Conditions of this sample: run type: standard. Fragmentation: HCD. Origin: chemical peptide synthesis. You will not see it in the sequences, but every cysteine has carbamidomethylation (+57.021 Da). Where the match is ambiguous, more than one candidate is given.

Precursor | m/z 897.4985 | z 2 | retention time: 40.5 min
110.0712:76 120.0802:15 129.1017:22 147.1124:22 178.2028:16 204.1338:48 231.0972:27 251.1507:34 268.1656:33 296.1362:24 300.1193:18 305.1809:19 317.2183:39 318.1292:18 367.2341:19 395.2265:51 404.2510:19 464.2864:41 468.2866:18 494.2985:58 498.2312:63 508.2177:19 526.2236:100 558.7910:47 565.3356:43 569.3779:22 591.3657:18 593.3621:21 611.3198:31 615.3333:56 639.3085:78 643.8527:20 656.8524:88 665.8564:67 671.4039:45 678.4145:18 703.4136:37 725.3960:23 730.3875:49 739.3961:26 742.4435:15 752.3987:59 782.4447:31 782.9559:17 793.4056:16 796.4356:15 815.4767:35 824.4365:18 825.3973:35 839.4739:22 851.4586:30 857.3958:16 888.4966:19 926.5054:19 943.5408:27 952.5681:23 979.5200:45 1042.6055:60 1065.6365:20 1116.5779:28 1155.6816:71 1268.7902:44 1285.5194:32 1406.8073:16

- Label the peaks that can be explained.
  {"y1 +K": 147.1124, "y2 +G": 204.1338, "y3 +L": 317.2183, "y4 +F": 464.2864, "y5 +T": 565.3356, "y6 +L": 678.4145, "y7 +H": 815.4767, "y8 +Q": 943.5408, "y9 +V": 1042.6055, "y10 +I": 1155.6816, "y11 +L": 1268.7902, "y12^2 +H": 703.4136, "y14^2 +SA": 782.4447, "b2 +TE": 231.0972, "b3 +S": 318.1292, "b5 +AH": 526.2236, "b6 +L": 639.3085, "b7 +I": 752.3987, "b8 +V": 851.4586, "b9 +Q": 979.5200, "b10 +H": 1116.5779, "b10^2": 558.7910, "b11^2 +L": 615.3333, "b12^2 +T": 665.8564, "b13^2 +F": 739.3961, "b15^2 +LG": 824.4365, "y1-18": 129.1017, "y8-17": 926.5054, "b3-18": 300.1193, "b5-18": 508.2177, "b12-18^2": 656.8524, "b13-18^2": 730.3875, "a5": 498.2312, "parent-18^2": 888.4966, "int(HL)": 251.1507, "int(SAH)": 296.1362, "imm. H": 110.0712, "imm. F": 120.0802}

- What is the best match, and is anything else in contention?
  TESAHLIVQHLTFLGK (almost certain)

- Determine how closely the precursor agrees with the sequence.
  Since the calculated m/z is 897.4991, the error works out to -0.6 ppm.

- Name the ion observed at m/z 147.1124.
  m/z 147.1124 represents y1, namely the last residue (K), charge 1+.

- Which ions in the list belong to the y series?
  y1, y2, y3, y4, y5, y6, y7, y8, y9, y10, y11, y12 and y14.

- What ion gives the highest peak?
  The ion b5 gives the peak at m/z 526.2236; it corresponds to the first 5 residues (TESAH), charge 1+.